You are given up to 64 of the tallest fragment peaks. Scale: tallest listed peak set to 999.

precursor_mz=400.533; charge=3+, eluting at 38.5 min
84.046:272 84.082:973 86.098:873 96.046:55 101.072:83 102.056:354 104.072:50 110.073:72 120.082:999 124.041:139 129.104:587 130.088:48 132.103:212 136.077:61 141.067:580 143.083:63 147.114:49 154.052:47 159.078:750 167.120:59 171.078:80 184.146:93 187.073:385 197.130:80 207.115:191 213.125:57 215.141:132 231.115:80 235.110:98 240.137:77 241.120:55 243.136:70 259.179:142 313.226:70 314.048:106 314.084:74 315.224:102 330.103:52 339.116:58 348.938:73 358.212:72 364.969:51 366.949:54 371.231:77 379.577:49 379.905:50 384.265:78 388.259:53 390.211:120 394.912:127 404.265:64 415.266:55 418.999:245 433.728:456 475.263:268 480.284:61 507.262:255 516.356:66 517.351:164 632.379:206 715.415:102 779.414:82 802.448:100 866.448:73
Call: GEFSM(+15.99)DLRTK (0.99)
Modified residues: oxidation on M5 | Bonds covered: 7 of 9 | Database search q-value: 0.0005 | Protein match: Profilin-1 (PFN1, P07737) | Observed mass: 1198.577 Da
Fragment assignments:
84.046,Imm-E-H2O
84.082,Imm-K-NH3
86.098,Imm-L/I
102.056,Imm-E
120.082,Imm-F
129.104,y1-H2O
130.088,y1-NH3
147.114,y1
159.078,a2
187.073,b2
207.115,FS-CO internal
235.110,FS internal
259.179,y4^2
358.212,y6-CH4SO^2
390.211,y6^2
404.265,y3
433.728,y7^2
475.263,y8-CH4SO^2
507.262,y8^2
517.351,y4
632.379,y5
715.415,y6-CH4SO
779.414,y6
802.448,y7-CH4SO
866.448,y7

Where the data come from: Sample origin: Homo sapiens. Sample conditions: strain: HAP1; material: cultured cells; extract: HLA class I immunopeptides (W6/32 immunoprecipitation). Which protease was used? None; the peptides were measured undigested. Mass spectrometer Q Exactive HF, fragmentation HCD.